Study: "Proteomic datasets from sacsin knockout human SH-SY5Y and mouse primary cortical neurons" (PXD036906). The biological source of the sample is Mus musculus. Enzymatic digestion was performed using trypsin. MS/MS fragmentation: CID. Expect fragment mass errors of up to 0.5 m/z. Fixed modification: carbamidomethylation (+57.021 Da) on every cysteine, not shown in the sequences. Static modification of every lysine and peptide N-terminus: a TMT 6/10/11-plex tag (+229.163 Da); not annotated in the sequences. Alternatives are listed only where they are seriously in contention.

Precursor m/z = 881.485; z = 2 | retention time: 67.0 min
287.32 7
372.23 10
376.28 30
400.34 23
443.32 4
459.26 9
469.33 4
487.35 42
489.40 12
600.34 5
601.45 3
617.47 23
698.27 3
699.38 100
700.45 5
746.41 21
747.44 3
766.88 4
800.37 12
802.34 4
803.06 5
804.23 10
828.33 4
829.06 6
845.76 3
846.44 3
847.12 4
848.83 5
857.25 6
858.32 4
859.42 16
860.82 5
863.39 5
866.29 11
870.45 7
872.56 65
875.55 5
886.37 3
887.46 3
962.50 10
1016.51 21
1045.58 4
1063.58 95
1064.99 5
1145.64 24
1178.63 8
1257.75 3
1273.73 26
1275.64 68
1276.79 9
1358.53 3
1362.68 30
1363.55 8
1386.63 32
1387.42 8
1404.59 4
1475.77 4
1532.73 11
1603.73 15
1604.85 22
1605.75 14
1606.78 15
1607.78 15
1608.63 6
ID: GLSPDTSEEQIK, confident
Modified residues: only the fixed ones
Elemental formula: C70[13C]8H130N16[15N]2O27
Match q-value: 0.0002
From protein: Heterogeneous nuclear ribonucleoprotein D-like (Hnrnpdl, Q9Z130)
Position in protein: 120-131
Organism: Mus musculus
Observed mass: 1760.955 Da
Peptide ends: one end was not made by the enzyme
Order taken from the database: none
Peak annotations:
287.32 7 b1
372.23 10 a2
376.28 30 y1
400.34 23 b2
443.32 4 ?
459.26 9 a3
469.33 4 b3-H2O
487.35 42 b3
489.40 12 y2
600.34 5 y3-NH3
601.45 3 ?
617.47 23 y3
698.27 3 ?
699.38 100 b5
700.45 5 b5 iso1
746.41 21 y4
747.44 3 y4 iso1
766.88 4 ?
800.37 12 b6
802.34 4 ?
803.06 5 ?
804.23 10 ?
828.33 4 ?
829.06 6 ?
845.76 3 ?
846.44 3 ?
847.12 4 ?
848.83 5 ?
857.25 6 ?
858.32 4 ?
859.42 16 ?
860.82 5 ?
863.39 5 ?
866.29 11 ?
870.45 7 b7-NH3
872.56 65 p-H2O(2+)
875.55 5 y5
886.37 3 ?
887.46 3 b7
962.50 10 y6
1016.51 21 b8
1045.58 4 y7-H2O
1063.58 95 y7
1064.99 5 ?
1145.64 24 b9
1178.63 8 y8
1257.75 3 y9-H2O
1273.73 26 b10
1275.64 68 y9
1276.79 9 y9 iso1
1358.53 3 ?
1362.68 30 y10
1363.55 8 y10 iso1
1386.63 32 b11
1387.42 8 ?
1404.59 4 ?
1475.77 4 y11
1532.73 11 ?
1603.73 15 ?
1604.85 22 ?
1605.75 14 ?
1606.78 15 ?
1607.78 15 ?
1608.63 6 ?